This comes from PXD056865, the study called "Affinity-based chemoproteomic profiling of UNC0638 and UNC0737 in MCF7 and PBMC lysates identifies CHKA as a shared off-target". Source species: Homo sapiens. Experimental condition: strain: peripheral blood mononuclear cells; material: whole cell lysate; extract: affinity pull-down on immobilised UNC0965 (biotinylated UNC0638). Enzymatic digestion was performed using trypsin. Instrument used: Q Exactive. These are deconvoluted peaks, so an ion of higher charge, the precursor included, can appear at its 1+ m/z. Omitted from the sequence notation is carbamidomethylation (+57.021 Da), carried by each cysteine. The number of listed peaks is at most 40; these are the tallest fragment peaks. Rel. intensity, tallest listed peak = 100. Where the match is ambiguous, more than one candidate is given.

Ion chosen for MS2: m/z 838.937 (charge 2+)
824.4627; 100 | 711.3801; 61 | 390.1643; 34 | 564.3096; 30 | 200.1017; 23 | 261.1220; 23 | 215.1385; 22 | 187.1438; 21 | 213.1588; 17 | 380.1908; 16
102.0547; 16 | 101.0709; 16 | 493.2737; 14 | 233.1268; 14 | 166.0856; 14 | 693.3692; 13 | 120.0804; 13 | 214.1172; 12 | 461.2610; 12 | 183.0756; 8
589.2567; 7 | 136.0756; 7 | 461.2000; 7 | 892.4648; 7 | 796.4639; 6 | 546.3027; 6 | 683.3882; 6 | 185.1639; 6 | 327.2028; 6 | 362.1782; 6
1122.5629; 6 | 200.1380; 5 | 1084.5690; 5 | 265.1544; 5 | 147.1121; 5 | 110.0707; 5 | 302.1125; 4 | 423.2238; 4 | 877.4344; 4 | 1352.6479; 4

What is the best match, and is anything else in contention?
#1 EIHLAFLPYEAQVF (firm, 99%)

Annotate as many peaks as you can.
Imm-Q 101.0709
a1 102.0547
Imm-H 110.0707
Imm-F 120.0804
Imm-Y 136.0756
y1 166.0856
int. AQ 200.1017
a2 215.1385
int. PY-CO 233.1268
int. PY 261.1220
y2 265.1544
b3-H2O 362.1782
b3 380.1908
int. PYE 390.1643
int. PYEA 461.2000
b8++ 461.2610
b4 493.2737
b5-H2O 546.3027
b5 564.3096
int. PYEAQ 589.2567
a6 683.3882
b6-H2O 693.3692
b6 711.3801
a7 796.4639
b7 824.4627
b9 1084.5690

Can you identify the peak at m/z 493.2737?
The ion observed at m/z 493.2737 is b4. It represents the first 4 residues (EIHL), charge 1+.

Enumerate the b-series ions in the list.
b3, b4, b5, b6, b7, b8 and b9.